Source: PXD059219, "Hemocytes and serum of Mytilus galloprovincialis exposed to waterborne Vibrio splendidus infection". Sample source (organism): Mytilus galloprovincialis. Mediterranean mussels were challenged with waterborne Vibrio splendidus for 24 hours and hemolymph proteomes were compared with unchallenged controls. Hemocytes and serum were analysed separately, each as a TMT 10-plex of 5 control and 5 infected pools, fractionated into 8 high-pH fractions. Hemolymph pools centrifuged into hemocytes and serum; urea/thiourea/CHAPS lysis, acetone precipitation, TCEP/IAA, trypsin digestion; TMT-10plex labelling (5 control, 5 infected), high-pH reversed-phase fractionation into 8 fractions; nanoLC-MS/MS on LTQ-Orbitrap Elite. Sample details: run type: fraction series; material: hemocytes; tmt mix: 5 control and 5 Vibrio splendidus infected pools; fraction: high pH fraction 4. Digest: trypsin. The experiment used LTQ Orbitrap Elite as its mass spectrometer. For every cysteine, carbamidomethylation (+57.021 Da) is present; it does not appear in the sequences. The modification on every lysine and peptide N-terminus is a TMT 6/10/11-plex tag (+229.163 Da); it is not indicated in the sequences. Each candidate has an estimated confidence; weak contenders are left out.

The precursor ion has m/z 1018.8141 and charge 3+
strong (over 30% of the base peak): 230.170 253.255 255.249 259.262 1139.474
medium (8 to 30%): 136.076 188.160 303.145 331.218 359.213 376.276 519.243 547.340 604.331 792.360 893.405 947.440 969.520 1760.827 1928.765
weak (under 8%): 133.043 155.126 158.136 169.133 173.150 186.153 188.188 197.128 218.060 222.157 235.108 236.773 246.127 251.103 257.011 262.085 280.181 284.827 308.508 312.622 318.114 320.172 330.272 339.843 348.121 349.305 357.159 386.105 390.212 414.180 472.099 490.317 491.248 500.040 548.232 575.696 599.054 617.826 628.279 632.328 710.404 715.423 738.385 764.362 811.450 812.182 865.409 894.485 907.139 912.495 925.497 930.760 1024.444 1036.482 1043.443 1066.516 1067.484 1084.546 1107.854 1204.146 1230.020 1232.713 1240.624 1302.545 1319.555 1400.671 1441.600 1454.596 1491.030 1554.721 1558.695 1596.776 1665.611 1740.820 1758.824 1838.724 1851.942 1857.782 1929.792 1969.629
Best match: ECICTMDYRPVCGVDGTTYGNK, probability 0.50; ECLCTMDYRPVCGVDGTTYGNK, probability 0.50
These differ only by I and L, which have the same mass.
Neutral mass: 3053.420 Da
Peaks accounted for (best match):
intact tag: 230.170
b7: 1139.474
b2: 519.243
y7: 969.520
y3: 547.340
b1: 359.213
b4: 792.360
imm. Y: 136.076
a3: 604.331
a1: 331.218
y1: 376.276
b5: 893.405
a4: 764.362
a2: 491.248
b9-NH3: 1441.600
b3: 632.328
y4: 710.404
y5: 811.450
b8: 1302.545
a5: 865.409
int(PVC): 357.159
y8: 1084.546
y13: 1596.776
int(PVCGVD): 628.279
b6: 1024.444
imm. C(cam): 133.043
y11: 1400.671
y10: 1240.624
y2: 490.317
b15 2+: 1043.443
int(TMD): 348.121
y6: 912.495
y6-H2O: 894.485
int(PVCG): 414.180